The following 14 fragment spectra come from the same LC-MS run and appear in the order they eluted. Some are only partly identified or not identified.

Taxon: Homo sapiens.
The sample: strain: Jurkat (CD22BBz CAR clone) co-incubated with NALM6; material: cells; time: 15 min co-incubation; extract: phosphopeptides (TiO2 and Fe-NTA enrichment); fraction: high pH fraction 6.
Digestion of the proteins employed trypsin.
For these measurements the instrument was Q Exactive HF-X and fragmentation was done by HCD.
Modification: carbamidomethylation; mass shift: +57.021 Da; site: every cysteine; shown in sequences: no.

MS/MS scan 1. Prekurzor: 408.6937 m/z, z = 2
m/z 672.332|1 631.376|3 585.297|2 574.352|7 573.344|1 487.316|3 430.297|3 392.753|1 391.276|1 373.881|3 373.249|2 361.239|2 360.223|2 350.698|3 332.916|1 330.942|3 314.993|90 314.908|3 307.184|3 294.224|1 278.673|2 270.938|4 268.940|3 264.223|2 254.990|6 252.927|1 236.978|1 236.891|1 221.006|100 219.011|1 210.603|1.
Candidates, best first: {"SGSGPS(ph)LK(+4)": 0.85, "something else": 0.15}
Bonds covered: 3 of 7
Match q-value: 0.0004
Protein match: Leukosialin (SPN, P16150)
Explained peaks:
m/z 672.332|1 [y6] 631.376|3 [y7-H3PO4] 585.297|2 [y5] 574.352|7 [y6-H3PO4] 573.344|1 [?] 487.316|3 [y5-H3PO4] 430.297|3 [y4-H3PO4] 392.753|1 [?] 391.276|1 [?] 373.881|3 [?] 373.249|2 [?] 361.239|2 [?] 360.223|2 [?] 350.698|3 [?] 332.916|1 [?] 330.942|3 [?] 314.993|90 [?] 314.908|3 [?] 307.184|3 [?] 294.224|1 [?] 278.673|2 [?] 270.938|4 [?] 268.940|3 [?] 264.223|2 [y2] 254.990|6 [?] 252.927|1 [?] 236.978|1 [?] 236.891|1 [?] 221.006|100 [?] 219.011|1 [?] 210.603|1 [?].

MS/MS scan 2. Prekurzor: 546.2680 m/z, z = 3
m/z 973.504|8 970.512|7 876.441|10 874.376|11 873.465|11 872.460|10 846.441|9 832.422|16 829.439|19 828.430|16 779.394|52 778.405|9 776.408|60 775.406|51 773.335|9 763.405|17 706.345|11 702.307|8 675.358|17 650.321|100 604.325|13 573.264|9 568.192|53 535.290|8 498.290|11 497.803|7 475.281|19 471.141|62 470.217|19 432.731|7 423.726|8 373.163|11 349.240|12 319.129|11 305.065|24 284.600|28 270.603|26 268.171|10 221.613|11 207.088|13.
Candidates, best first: {"R(+6)SPSTDITAEGS(ph)PTK(+4)": 0.95}
Bonds covered: 7 of 14
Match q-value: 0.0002
Protein match: Potassium voltage-gated channel subfamily KQT member 5 (KCNQ5, Q9NR82)
Explained peaks:
m/z 973.504|8 [?] 970.512|7 [?] 876.441|10 [?] 874.376|11 [y8] 873.465|11 [?] 872.460|10 [?] 846.441|9 [b8-H2O] 832.422|16 [?] 829.439|19 [?] 828.430|16 [?] 779.394|52 [?] 778.405|9 [?] 776.408|60 [y8-H3PO4] 775.406|51 [?] 773.335|9 [y7] 763.405|17 [b7] 706.345|11 [?] 702.307|8 [y6] 675.358|17 [y7-H3PO4] 650.321|100 [b6] 604.325|13 [y6-H3PO4] 573.264|9 [y5] 568.192|53 [?] 535.290|8 [b5] 498.290|11 [?] 497.803|7 [?] 475.281|19 [y5-H3PO4] 471.141|62 [?] 470.217|19 [?] 432.731|7 [b8²⁺] 423.726|8 [b8-H2O²⁺] 373.163|11 [?] 349.240|12 [y3] 319.129|11 [?] 305.065|24 [?] 284.600|28 [?] 270.603|26 [?] 268.171|10 [?] 221.613|11 [?] 207.088|13 [?].

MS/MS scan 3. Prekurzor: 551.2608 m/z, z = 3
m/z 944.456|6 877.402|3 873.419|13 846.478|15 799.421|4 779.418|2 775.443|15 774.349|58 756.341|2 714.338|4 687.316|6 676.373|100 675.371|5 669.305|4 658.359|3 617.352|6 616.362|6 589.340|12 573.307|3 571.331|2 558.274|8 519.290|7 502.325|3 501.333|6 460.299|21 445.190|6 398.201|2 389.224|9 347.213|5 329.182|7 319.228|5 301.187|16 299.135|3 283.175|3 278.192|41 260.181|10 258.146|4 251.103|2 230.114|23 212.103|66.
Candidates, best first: {"R(+6)PEPSSDYDLS(ph)PAK(+4)": 0.90}
Bonds covered: 6 of 13
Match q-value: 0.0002
Protein match: BCL-6 corepressor (BCOR, Q6W2J9)
Explained peaks:
m/z 944.456|6 [?] 877.402|3 [y7] 873.419|13 [?] 846.478|15 [?] 799.421|4 [?] 779.418|2 [y7-H3PO4] 775.443|15 [?] 774.349|58 [?] 756.341|2 [?] 714.338|4 [y6] 687.316|6 [?] 676.373|100 [?] 675.371|5 [?] 669.305|4 [?] 658.359|3 [?] 617.352|6 [?] 616.362|6 [y6-H3PO4] 589.340|12 [?] 573.307|3 [b5] 571.331|2 [?] 558.274|8 [?] 519.290|7 [?] 502.325|3 [?] 501.333|6 [y5-H3PO4] 460.299|21 [?] 445.190|6 [?] 398.201|2 [?] 389.224|9 [b3] 347.213|5 [?] 329.182|7 [?] 319.228|5 [y3] 301.187|16 [?] 299.135|3 [?] 283.175|3 [?] 278.192|41 [?] 260.181|10 [b2] 258.146|4 [?] 251.103|2 [?] 230.114|23 [?] 212.103|66 [?].

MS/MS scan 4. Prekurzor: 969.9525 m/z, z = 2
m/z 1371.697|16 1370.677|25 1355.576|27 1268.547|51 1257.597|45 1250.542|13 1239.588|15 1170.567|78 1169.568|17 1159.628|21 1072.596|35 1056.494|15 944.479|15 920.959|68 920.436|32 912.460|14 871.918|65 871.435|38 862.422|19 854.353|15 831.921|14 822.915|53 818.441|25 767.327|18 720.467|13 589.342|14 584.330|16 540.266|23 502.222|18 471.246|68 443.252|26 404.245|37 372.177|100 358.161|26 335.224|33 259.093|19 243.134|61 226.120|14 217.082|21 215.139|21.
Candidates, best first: {"IEEVLSPEGS(ph)PSK(+4)S(ph)PSK(+4)": 0.80, "IEEVLSPEGS(ph)PSK(+4)SPS(ph)K(+4)": 0.10, "IEEVLSPEGSPS(ph)K(+4)S(ph)PSK(+4)": 0.10}
Protein match: Gamma-adducin (ADD3, Q9UEY8)
Explained peaks (top candidate):
m/z 1371.697|16 [?] 1370.677|25 [y13-H3PO4] 1355.576|27 [y12] 1268.547|51 [y11] 1257.597|45 [y12-H3PO4] 1250.542|13 [y11-H2O] 1239.588|15 [?] 1170.567|78 [y11-H3PO4] 1169.568|17 [?] 1159.628|21 [?] 1072.596|35 [?] 1056.494|15 [?] 944.479|15 [y9-H3PO4] 920.959|68 [parent-H3PO4²⁺] 920.436|32 [?] 912.460|14 [?] 871.918|65 [?] 871.435|38 [?] 862.422|19 [?] 854.353|15 [?] 831.921|14 [?] 822.915|53 [?] 818.441|25 [?] 767.327|18 [?] 720.467|13 [?] 589.342|14 [?] 584.330|16 [b5] 540.266|23 [?] 502.222|18 [y4] 471.246|68 [b4] 443.252|26 [a4] 404.245|37 [y4-H3PO4] 372.177|100 [b3] 358.161|26 [int EEV] 335.224|33 [y3] 259.093|19 [int EE] 243.134|61 [b2] 226.120|14 [?] 217.082|21 [?] 215.139|21 [a2].

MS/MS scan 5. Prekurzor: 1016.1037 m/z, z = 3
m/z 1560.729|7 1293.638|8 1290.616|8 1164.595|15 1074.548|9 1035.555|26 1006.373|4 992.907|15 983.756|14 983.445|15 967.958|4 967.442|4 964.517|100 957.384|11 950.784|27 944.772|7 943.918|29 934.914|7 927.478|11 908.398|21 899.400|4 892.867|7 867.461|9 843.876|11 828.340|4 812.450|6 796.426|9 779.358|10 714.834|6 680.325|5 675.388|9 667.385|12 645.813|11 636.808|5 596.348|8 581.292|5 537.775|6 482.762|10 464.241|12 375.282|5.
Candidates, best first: {"R(+6)VIGQDHDFSES(ph)S(ph)EEEAPAEASSGALR(+6)": 0.95}
Bonds covered: 15 of 26
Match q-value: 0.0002
Protein match: Nuclear autoantigen Sp-100 (SP100, P23497)
Explained peaks:
m/z 1560.729|7 [?] 1293.638|8 [y13] 1290.616|8 [b11] 1164.595|15 [y12] 1074.548|9 [b9] 1035.555|26 [y11] 1006.373|4 [b16²⁺] 992.907|15 [b17-H3PO4²⁺] 983.756|14 [?] 983.445|15 [parent-H3PO4³⁺] 967.958|4 [?] 967.442|4 [?] 964.517|100 [y10] 957.384|11 [b16-H3PO4²⁺] 950.784|27 [?] 944.772|7 [?] 943.918|29 [?] 934.914|7 [?] 927.478|11 [b8] 908.398|21 [?] 899.400|4 [?] 892.867|7 [b15-H3PO4²⁺] 867.461|9 [y9] 843.876|11 [?] 828.340|4 [b14-H3PO4²⁺] 812.450|6 [b7] 796.426|9 [y8] 779.358|10 [?] 714.834|6 [?] 680.325|5 [b12-H3PO4²⁺] 675.388|9 [b6] 667.385|12 [y7] 645.813|11 [b11²⁺] 636.808|5 [b11-H2O²⁺] 596.348|8 [y6] 581.292|5 [b10²⁺] 537.775|6 [b9²⁺] 482.762|10 [y10²⁺] 464.241|12 [b8²⁺] 375.282|5 [b3].

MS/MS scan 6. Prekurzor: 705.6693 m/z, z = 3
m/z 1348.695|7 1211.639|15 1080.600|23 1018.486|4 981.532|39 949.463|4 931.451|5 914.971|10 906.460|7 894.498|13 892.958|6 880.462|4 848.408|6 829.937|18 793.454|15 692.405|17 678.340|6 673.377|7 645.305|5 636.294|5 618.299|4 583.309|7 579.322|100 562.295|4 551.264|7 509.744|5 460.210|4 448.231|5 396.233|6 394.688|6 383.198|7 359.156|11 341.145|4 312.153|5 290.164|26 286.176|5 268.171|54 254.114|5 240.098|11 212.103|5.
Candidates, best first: {"STS(ph)TPNVHMVSTTLPVDSR(+6)": 0.70, "STST(ph)PNVHMVSTTLPVDSR(+6)": 0.15, "S(ph)TSTPNVHMVSTTLPVDSR(+6)": 0.10, "ST(ph)STPNVHMVSTTLPVDSR(+6)": 0.05}
Protein match: RAF proto-oncogene serine/threonine-protein kinase (RAF1, P04049)
Explained peaks (top candidate):
m/z 1348.695|7 [y12] 1211.639|15 [y11] 1080.600|23 [y10] 1018.486|4 [?] 981.532|39 [y9] 949.463|4 [?] 931.451|5 [?] 914.971|10 [y17-H3PO4²⁺] 906.460|7 [?] 894.498|13 [y8] 892.958|6 [?] 880.462|4 [y16²⁺] 848.408|6 [?] 829.937|18 [y15²⁺] 793.454|15 [y7] 692.405|17 [y6] 678.340|6 [int PNVHMV] 673.377|7 [?] 645.305|5 [?] 636.294|5 [?] 618.299|4 [?] 583.309|7 [?] 579.322|100 [y5] 562.295|4 [y5-NH3] 551.264|7 [?] 509.744|5 [?] 460.210|4 [?] 448.231|5 [int PNVH] 396.233|6 [?] 394.688|6 [?] 383.198|7 [y3] 359.156|11 [b4-H3PO4] 341.145|4 [?] 312.153|5 [int PVD] 290.164|26 [y5²⁺] 286.176|5 [?] 268.171|54 [y2] 254.114|5 [?] 240.098|11 [?] 212.103|5 [int PN].

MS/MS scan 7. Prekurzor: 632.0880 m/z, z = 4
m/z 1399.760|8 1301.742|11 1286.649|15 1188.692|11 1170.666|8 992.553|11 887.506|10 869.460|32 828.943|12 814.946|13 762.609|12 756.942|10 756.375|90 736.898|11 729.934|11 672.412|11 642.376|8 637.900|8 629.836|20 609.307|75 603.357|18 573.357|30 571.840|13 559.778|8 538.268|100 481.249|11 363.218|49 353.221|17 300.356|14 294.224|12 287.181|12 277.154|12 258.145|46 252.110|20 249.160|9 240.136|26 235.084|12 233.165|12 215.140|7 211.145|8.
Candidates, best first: {"GVTIPYR(+6)PK(+4)PSSS(ph)PVIFAGGQDR(+6)": 0.50, "GVTIPYR(+6)PK(+4)PSS(ph)SPVIFAGGQDR(+6)": 0.15, "GVTIPYR(+6)PK(+4)PS(ph)SSPVIFAGGQDR(+6)": 0.15, "GVTIPY(ph)R(+6)PK(+4)PSSSPVIFAGGQDR(+6)": 0.05}
Protein match: Poly(rC)-binding protein 2 (PCBP2, Q15366)
Explained peaks (top candidate):
m/z 1399.760|8 [?] 1301.742|11 [?] 1286.649|15 [?] 1188.692|11 [?] 1170.666|8 [?] 992.553|11 [?] 887.506|10 [?] 869.460|32 [y8] 828.943|12 [b15²⁺] 814.946|13 [?] 762.609|12 [?] 756.942|10 [?] 756.375|90 [y7] 736.898|11 [?] 729.934|11 [?] 672.412|11 [?] 642.376|8 [?] 637.900|8 [?] 629.836|20 [?] 609.307|75 [y6] 603.357|18 [?] 573.357|30 [?] 571.840|13 [?] 559.778|8 [?] 538.268|100 [y5] 481.249|11 [y4] 363.218|49 [?] 353.221|17 [b4-H2O] 300.356|14 [?] 294.224|12 [?] 287.181|12 [?] 277.154|12 [?] 258.145|46 [b3] 252.110|20 [?] 249.160|9 [?] 240.136|26 [b3-H2O] 235.084|12 [?] 233.165|12 [?] 215.140|7 [int TI] 211.145|8 [int IP].

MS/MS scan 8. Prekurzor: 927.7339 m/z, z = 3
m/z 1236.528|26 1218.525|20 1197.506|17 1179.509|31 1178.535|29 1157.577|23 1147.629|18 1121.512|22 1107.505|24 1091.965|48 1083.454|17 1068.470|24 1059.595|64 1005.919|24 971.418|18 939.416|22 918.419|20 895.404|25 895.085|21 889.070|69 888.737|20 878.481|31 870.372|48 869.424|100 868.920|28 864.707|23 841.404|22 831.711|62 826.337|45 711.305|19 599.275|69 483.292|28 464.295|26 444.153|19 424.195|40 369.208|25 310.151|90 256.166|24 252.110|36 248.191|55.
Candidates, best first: {"TAHNSEADLEESFNEHELEPSS(ph)PK(+4)": 0.95, "TAHNSEADLEESFNEHELEPS(ph)SPK(+4)": 0.05}
Bonds covered: 12 of 23
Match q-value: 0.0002
Protein match: PHD finger protein 6 (PHF6, Q8IWS0)
Explained peaks (top candidate):
m/z 1236.528|26 [?] 1218.525|20 [y10-H2O] 1197.506|17 [b11] 1179.509|31 [y20²⁺] 1178.535|29 [?] 1157.577|23 [?] 1147.629|18 [?] 1121.512|22 [?] 1107.505|24 [y9] 1091.965|48 [b19²⁺] 1083.454|17 [b19-NH3²⁺] 1068.470|24 [b10] 1059.595|64 [?] 1005.919|24 [?] 971.418|18 [?] 939.416|22 [b9] 918.419|20 [?] 895.404|25 [?] 895.085|21 [parent-H3PO4³⁺] 889.070|69 [?] 888.737|20 [?] 878.481|31 [?] 870.372|48 [y22³⁺] 869.424|100 [?] 868.920|28 [?] 864.707|23 [?] 841.404|22 [y7] 831.711|62 [?] 826.337|45 [b8] 711.305|19 [b7] 599.275|69 [y5] 483.292|28 [?] 464.295|26 [?] 444.153|19 [?] 424.195|40 [b4] 369.208|25 [?] 310.151|90 [b3] 256.166|24 [?] 252.110|36 [int HN] 248.191|55 [y2].

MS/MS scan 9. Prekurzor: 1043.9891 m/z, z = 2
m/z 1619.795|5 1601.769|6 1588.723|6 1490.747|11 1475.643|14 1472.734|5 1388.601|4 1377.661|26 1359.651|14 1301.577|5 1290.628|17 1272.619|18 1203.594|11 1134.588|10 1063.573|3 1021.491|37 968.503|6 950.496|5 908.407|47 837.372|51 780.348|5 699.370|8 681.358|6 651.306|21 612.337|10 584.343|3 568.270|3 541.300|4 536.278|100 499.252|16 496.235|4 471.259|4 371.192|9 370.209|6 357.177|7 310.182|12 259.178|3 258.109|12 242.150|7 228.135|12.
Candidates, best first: {"AAVQELSSS(ph)ILAGEDPEER(+6)": 0.98}
Bonds covered: 13 of 18
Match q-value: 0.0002
Protein match: Presenilin-1 (PSEN1, P49768)
Explained peaks:
m/z 1619.795|5 [y15-H3PO4] 1601.769|6 [?] 1588.723|6 [y14] 1490.747|11 [y14-H3PO4] 1475.643|14 [y13] 1472.734|5 [?] 1388.601|4 [y12] 1377.661|26 [y13-H3PO4] 1359.651|14 [?] 1301.577|5 [y11] 1290.628|17 [y12-H3PO4] 1272.619|18 [?] 1203.594|11 [y11-H3PO4] 1134.588|10 [?] 1063.573|3 [?] 1021.491|37 [y9] 968.503|6 [b10-H3PO4] 950.496|5 [?] 908.407|47 [y8] 837.372|51 [y7] 780.348|5 [y6] 699.370|8 [b7] 681.358|6 [b7-H2O] 651.306|21 [y5] 612.337|10 [b6] 584.343|3 [a6] 568.270|3 [?] 541.300|4 [?] 536.278|100 [y4] 499.252|16 [b5] 496.235|4 [?] 471.259|4 [a5] 371.192|9 [int QEL] 370.209|6 [b4] 357.177|7 [int VQE] 310.182|12 [y2] 259.178|3 [?] 258.109|12 [int QE] 242.150|7 [b3] 228.135|12 [int VQ].

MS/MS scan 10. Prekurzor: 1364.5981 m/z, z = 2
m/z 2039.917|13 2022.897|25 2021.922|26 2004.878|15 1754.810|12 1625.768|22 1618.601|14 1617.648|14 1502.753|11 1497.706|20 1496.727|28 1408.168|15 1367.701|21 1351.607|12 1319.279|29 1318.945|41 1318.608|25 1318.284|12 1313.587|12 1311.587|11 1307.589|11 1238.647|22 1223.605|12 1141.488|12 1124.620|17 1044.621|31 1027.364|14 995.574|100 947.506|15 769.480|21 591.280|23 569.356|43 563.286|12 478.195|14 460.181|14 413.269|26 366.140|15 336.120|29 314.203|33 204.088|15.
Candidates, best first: {"AAYGDLS(ph)SEEEEENEPESLGVVYK(+4)": 0.50, "AAYGDLSS(ph)EEEEENEPESLGVVYK(+4)": 0.45}
Protein match: E3 ubiquitin-protein ligase RNF113A (RNF113A, O15541)
Explained peaks (top candidate):
m/z 2039.917|13 [y18-H3PO4] 2022.897|25 [?] 2021.922|26 [?] 2004.878|15 [?] 1754.810|12 [y15] 1625.768|22 [y14] 1618.601|14 [?] 1617.648|14 [?] 1502.753|11 [?] 1497.706|20 [?] 1496.727|28 [y13] 1408.168|15 [?] 1367.701|21 [y12] 1351.607|12 [?] 1319.279|29 [?] 1318.945|41 [?] 1318.608|25 [?] 1318.284|12 [?] 1313.587|12 [?] 1311.587|11 [?] 1307.589|11 [?] 1238.647|22 [y11] 1223.605|12 [?] 1141.488|12 [?] 1124.620|17 [y10] 1044.621|31 [?] 1027.364|14 [?] 995.574|100 [y9] 947.506|15 [?] 769.480|21 [y7] 591.280|23 [b6] 569.356|43 [y5] 563.286|12 [a6] 478.195|14 [b5] 460.181|14 [b5-H2O] 413.269|26 [y3] 366.140|15 [?] 336.120|29 [int YGD] 314.203|33 [y2] 204.088|15 [?].

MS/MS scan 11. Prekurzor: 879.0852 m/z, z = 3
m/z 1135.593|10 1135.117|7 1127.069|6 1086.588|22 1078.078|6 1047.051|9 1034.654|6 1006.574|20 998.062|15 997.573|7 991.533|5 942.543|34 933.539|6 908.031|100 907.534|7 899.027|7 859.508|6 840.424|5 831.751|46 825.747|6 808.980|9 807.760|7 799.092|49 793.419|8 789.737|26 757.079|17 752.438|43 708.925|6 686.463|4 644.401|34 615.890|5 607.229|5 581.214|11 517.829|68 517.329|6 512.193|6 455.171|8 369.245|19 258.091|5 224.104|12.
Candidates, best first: {"TS(ph)PCQS(ph)PTISEGPVPSLPIR(+6)PSR(+6)": 0.75, "T(ph)SPCQS(ph)PTISEGPVPSLPIR(+6)PSR(+6)": 0.25}
Protein match: Synaptojanin-1 (SYNJ1, O43426)
Explained peaks (top candidate):
m/z 1135.593|10 [?] 1135.117|7 [y21-H3PO4²⁺] 1127.069|6 [y20-NH3²⁺] 1086.588|22 [y20-H3PO4²⁺] 1078.078|6 [?] 1047.051|9 [y19-NH3²⁺] 1034.654|6 [y9] 1006.574|20 [y19-H3PO4²⁺] 998.062|15 [?] 997.573|7 [?] 991.533|5 [y18²⁺] 942.543|34 [y18-H3PO4²⁺] 933.539|6 [?] 908.031|100 [y17²⁺] 907.534|7 [?] 899.027|7 [y17-H2O²⁺] 859.508|6 [y16²⁺] 840.424|5 [?] 831.751|46 [?] 825.747|6 [?] 808.980|9 [y15²⁺] 807.760|7 [?] 799.092|49 [?] 793.419|8 [?] 789.737|26 [y21³⁺] 757.079|17 [?] 752.438|43 [y14²⁺] 708.925|6 [y13²⁺] 686.463|4 [?] 644.401|34 [y12²⁺] 615.890|5 [y11²⁺] 607.229|5 [?] 581.214|11 [?] 517.829|68 [y9²⁺] 517.329|6 [?] 512.193|6 [?] 455.171|8 [?] 369.245|19 [y6²⁺] 258.091|5 [int PC] 224.104|12 [?].

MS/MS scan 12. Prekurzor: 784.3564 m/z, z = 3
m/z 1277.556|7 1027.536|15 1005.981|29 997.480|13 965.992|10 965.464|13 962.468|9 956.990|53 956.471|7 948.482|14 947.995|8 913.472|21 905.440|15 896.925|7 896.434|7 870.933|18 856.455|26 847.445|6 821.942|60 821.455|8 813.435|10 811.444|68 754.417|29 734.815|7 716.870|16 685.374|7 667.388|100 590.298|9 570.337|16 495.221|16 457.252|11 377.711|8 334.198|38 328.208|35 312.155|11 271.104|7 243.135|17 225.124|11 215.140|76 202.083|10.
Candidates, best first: {"ELSNS(ph)PLR(+6)ENS(ph)FGSPLEFR(+6)": 0.99}
Bonds covered: 8 of 18
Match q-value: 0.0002
Protein match: Serine/arginine repetitive matrix protein 2 (SRRM2, Q9UQ35)
Explained peaks:
m/z 1277.556|7 [?] 1027.536|15 [y9-H3PO4] 1005.981|29 [y17-H3PO4²⁺] 997.480|13 [?] 965.992|10 [?] 965.464|13 [b8-H2O] 962.468|9 [y16-H3PO4²⁺] 956.990|53 [?] 956.471|7 [?] 948.482|14 [?] 947.995|8 [?] 913.472|21 [?] 905.440|15 [y15-H3PO4²⁺] 896.925|7 [?] 896.434|7 [?] 870.933|18 [y14²⁺] 856.455|26 [?] 847.445|6 [?] 821.942|60 [y14-H3PO4²⁺] 821.455|8 [?] 813.435|10 [?] 811.444|68 [y7] 754.417|29 [y6] 734.815|7 [?] 716.870|16 [y12-H3PO4²⁺] 685.374|7 [?] 667.388|100 [y5] 590.298|9 [?] 570.337|16 [y4] 495.221|16 [?] 457.252|11 [y3] 377.711|8 [y6²⁺] 334.198|38 [y5²⁺] 328.208|35 [y2] 312.155|11 [b3-H2O] 271.104|7 [?] 243.135|17 [b2] 225.124|11 [b2-H2O] 215.140|76 [a2] 202.083|10 [int SN].

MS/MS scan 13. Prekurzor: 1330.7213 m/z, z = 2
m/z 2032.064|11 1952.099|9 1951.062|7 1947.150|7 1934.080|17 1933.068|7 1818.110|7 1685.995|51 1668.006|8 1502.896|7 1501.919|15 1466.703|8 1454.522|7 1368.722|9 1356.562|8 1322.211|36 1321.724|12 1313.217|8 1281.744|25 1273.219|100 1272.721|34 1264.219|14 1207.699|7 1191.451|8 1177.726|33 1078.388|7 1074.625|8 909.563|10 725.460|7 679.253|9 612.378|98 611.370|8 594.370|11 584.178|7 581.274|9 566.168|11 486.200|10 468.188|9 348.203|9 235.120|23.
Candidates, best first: {"QGS(ph)FTIEK(+4)PSPNIPIELIPHINK(+4)": 0.70, "QGSFT(ph)IEK(+4)PSPNIPIELIPHINK(+4)": 0.20}
Protein match: Centrosomal protein of 170 kDa (CEP170, Q5SW79)
Explained peaks (top candidate):
m/z 2032.064|11 [b18-NH3] 1952.099|9 [?] 1951.062|7 [b18-H3PO4] 1947.150|7 [y17] 1934.080|17 [?] 1933.068|7 [?] 1818.110|7 [y16] 1685.995|51 [y15] 1668.006|8 [y15-H2O] 1502.896|7 [?] 1501.919|15 [y13] 1466.703|8 [b13-NH3] 1454.522|7 [?] 1368.722|9 [?] 1356.562|8 [?] 1322.211|36 [parent-NH3²⁺] 1321.724|12 [parent-H2O²⁺] 1313.217|8 [?] 1281.744|25 [parent-H3PO4²⁺] 1273.219|100 [?] 1272.721|34 [?] 1264.219|14 [?] 1207.699|7 [?] 1191.451|8 [?] 1177.726|33 [y10] 1078.388|7 [?] 1074.625|8 [?] 909.563|10 [y16²⁺] 725.460|7 [y6] 679.253|9 [?] 612.378|98 [y5] 611.370|8 [?] 594.370|11 [?] 584.178|7 [b5-NH3] 581.274|9 [?] 566.168|11 [?] 486.200|10 [?] 468.188|9 [?] 348.203|9 [int IPH] 235.120|23 [int PH].

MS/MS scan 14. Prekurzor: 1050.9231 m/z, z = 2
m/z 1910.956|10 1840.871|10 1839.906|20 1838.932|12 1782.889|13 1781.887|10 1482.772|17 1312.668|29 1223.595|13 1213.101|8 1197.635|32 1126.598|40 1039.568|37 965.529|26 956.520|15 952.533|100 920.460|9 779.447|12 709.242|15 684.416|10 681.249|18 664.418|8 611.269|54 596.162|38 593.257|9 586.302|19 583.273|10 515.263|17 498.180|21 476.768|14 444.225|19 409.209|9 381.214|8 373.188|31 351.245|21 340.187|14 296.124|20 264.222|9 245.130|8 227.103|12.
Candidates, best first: {"GTGQS(ph)DDS(ph)DIWDDTALIK(+4)": 0.40, "GT(ph)GQSDDS(ph)DIWDDTALIK(+4)": 0.15, "GT(ph)GQS(ph)DDSDIWDDTALIK(+4)": 0.05, "something else": 0.40}
Explained peaks (top candidate):
m/z 1910.956|10 [?] 1840.871|10 [?] 1839.906|20 [?] 1838.932|12 [?] 1782.889|13 [?] 1781.887|10 [?] 1482.772|17 [?] 1312.668|29 [?] 1223.595|13 [?] 1213.101|8 [?] 1197.635|32 [?] 1126.598|40 [?] 1039.568|37 [?] 965.529|26 [y8] 956.520|15 [?] 952.533|100 [?] 920.460|9 [?] 779.447|12 [y7] 709.242|15 [?] 684.416|10 [?] 681.249|18 [?] 664.418|8 [y6] 611.269|54 [?] 596.162|38 [?] 593.257|9 [?] 586.302|19 [?] 583.273|10 [?] 515.263|17 [?] 498.180|21 [?] 476.768|14 [?] 444.225|19 [?] 409.209|9 [?] 381.214|8 [?] 373.188|31 [?] 351.245|21 [?] 340.187|14 [?] 296.124|20 [?] 264.222|9 [y2] 245.130|8 [?] 227.103|12 [?].